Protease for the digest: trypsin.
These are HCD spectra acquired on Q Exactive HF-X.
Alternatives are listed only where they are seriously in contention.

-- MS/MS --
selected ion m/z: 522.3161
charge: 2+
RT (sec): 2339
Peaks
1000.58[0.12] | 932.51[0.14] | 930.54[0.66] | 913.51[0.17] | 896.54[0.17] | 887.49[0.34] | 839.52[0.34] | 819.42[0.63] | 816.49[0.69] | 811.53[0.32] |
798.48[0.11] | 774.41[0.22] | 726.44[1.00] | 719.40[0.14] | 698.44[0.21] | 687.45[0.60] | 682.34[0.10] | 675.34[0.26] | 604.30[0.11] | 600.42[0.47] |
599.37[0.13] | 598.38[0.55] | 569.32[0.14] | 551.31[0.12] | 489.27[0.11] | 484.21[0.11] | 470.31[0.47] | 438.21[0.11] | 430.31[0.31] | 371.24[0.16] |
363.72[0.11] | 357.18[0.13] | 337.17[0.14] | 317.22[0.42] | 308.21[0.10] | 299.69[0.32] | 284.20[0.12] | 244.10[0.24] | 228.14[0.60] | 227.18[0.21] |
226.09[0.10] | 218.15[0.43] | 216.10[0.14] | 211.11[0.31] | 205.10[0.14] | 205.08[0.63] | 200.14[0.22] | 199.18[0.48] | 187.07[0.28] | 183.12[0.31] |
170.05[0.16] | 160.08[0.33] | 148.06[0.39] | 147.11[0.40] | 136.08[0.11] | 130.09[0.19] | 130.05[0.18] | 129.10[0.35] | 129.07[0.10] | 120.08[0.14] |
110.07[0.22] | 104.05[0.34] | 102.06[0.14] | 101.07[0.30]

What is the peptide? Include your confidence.
INESGIIVAK, probability 99%

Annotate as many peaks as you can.
147.11	y1 +K
218.15	y2 +A
317.22	y3 +V
430.31	y4 +I
600.42	y6 +GI
687.45	y7 +S
816.49	y8 +E
930.54	y9 +N
228.14	b2 +IN
357.18	b3 +E
129.10	y1-H2O
130.09	y1-NH3
798.48	y8-H2O
913.51	y9-NH3
211.11	b2-NH3
484.21	b5-NH3
200.14	a2
284.20	GII internal
102.06	E immonium
Likely also present: RLTVQQLGE, charge 2, m/z 522.30; its peaks: y1 148.06, y2 205.08, b4 470.31, b5 598.38, b6 726.44, y7 774.41, b7 839.52, y8 887.49, b8 896.54